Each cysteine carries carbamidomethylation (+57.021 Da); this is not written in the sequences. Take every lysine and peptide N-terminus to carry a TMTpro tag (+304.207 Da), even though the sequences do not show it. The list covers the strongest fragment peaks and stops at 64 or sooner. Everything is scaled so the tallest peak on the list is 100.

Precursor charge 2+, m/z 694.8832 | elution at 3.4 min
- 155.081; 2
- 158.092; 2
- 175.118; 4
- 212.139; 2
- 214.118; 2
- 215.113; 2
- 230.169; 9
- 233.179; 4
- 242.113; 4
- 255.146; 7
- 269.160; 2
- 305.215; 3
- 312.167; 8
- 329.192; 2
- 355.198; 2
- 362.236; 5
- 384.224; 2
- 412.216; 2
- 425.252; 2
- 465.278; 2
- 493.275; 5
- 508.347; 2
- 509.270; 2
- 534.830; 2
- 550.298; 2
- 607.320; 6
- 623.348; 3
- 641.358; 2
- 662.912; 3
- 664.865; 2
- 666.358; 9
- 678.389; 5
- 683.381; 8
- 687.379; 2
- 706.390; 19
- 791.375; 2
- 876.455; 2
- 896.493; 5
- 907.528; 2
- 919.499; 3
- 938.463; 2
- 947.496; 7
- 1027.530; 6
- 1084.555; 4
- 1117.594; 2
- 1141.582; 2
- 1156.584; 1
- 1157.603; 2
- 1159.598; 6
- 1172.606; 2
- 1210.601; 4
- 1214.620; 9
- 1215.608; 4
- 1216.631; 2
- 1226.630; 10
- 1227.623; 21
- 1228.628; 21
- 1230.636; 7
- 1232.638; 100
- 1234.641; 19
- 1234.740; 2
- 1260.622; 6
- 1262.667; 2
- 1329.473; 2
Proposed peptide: GMGGVP[+15.9949]GALGPR
Est. probability: 0.99
Alternatives: n/a
Mods: oxidation on P6
Formula: C53[13C]7H102N16[15N]2O17S
Theoretical neutral mass: 1387.7567 Da
Precursor mass error: -3.5 ppm
Intensity explained: 31%
Backbone bonds with an ion: 10 of 11
Taxon: Homo sapiens
Order taken from the database: P6-G7
Peak annotations: 158.092: y1-NH3 | 175.118: y1 | 214.118: int(GGV) | 242.113: int(P[+15.9949]GA) | 255.146: y2-NH3 | 305.215: cleaved tag | 312.167: y3-NH3 | 329.192: y3 | 355.198: int(P[+15.9949]GAL) | 362.236: b1 | 412.216: int(P[+15.9949]GALG) | 425.252: y4-NH3 | 465.278: a2 | 493.275: b2 | 509.270: int(P[+15.9949]GALGP) | 550.298: b3 | 607.320: b4 | 666.358: y7-NH3 | 678.389: a5 | 683.381: y7 | 706.390: b5 | 876.455: b7 | 896.493: y10 | 919.499: a8 | 947.496: b8 | 1027.530: y11 | 1117.594: b10

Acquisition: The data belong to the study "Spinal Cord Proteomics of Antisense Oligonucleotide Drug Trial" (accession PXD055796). In terms of species, the sample is from Homo sapiens. Experimental condition: run type: fraction series; material: spinal cord tissue; extract: high-pH reversed-phase peptide fraction; fraction: 87. The enzyme used for digestion was trypsin. Fragmentation was carried out by HCD, with Orbitrap Astral as the instrument.